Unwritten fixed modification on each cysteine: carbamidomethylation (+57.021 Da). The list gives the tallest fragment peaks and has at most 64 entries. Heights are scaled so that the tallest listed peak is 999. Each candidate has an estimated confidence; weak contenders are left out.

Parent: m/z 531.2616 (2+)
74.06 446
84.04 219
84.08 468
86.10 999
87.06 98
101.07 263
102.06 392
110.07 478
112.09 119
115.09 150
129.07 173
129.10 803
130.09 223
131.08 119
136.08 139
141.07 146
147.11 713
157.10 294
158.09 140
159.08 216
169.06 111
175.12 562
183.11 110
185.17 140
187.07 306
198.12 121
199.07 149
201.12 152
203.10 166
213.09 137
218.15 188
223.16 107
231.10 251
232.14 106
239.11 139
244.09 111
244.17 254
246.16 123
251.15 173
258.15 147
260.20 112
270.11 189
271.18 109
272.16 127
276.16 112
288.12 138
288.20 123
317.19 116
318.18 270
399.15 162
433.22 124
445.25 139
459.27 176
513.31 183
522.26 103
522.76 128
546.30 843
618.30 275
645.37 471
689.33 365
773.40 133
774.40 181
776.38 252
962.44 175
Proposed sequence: ADTEVSAAAAR, 99%
Calculated monoisotopic mass: 1060.5149 Da
Error: -5.9 ppm
Bonds covered: 8 of 10
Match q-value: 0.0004
Organism: Mus musculus
Precursor neutral mass: 1060.509 Da
Residues the ladder does not order: A1-D2
Matched peaks: T immonium 74.06; E-H2O immonium 84.04; E immonium 102.06; R-NH3 immonium 112.09; y1-NH3 158.09; a2 159.08; b2-H2O 169.06; y1 175.12; b2 187.07; y2 246.16; int. VSA 258.15; b3-H2O 270.11; b3 288.12; y3 317.19; b4-H2O 399.15; y5 459.27; p-H2O 2+ 522.26; p-NH3 2+ 522.76; y6 546.30; y7 645.37; y8 774.40

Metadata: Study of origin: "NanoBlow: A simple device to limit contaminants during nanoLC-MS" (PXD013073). Origin (species): Mus musculus. Sample details: material: brain tryptic digest; dose: 100 ng peptide injected. Protein digestion was performed with trypsin. Fragmentation was carried out by HCD, with Q Exactive as the instrument.